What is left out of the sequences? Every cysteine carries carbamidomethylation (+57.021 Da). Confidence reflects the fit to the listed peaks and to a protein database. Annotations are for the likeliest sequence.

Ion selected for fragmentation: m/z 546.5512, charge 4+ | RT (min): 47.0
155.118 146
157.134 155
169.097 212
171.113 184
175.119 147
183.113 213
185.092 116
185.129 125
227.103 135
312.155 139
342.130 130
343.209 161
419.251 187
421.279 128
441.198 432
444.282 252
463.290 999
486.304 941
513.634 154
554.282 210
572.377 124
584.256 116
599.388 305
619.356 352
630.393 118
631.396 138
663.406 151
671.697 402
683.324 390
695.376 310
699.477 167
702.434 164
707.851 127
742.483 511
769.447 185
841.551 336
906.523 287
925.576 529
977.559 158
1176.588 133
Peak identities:
mz,ion
175.119,y1
486.304,y4
599.388,y5
419.251,y7 2+
671.697,y17 3+
695.376,y18 3+
171.113,b2
Possible identities:
- VAYETIRDGLLDTHIPTIR 0.90
Molecular formula: C97H159N27O30 | Intensity explained: 24% | Order not shown by the fragments: Y3-D12, T13-H14, P16-I18

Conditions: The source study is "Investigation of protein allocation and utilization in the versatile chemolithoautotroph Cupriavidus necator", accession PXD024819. Source species: Cupriavidus necator H16. Experimental condition: strain: H16 (DSM 428); genome: GCA_000009285.2; material: whole cells; setting: chemostat steady state; medium: minimal medium, ammonium limitation (fructose carbon source); dilution rate: 0.25 per hour. Digest: trypsin. The peptide ions were fragmented by HCD; the mass spectrometer was Q Exactive HF.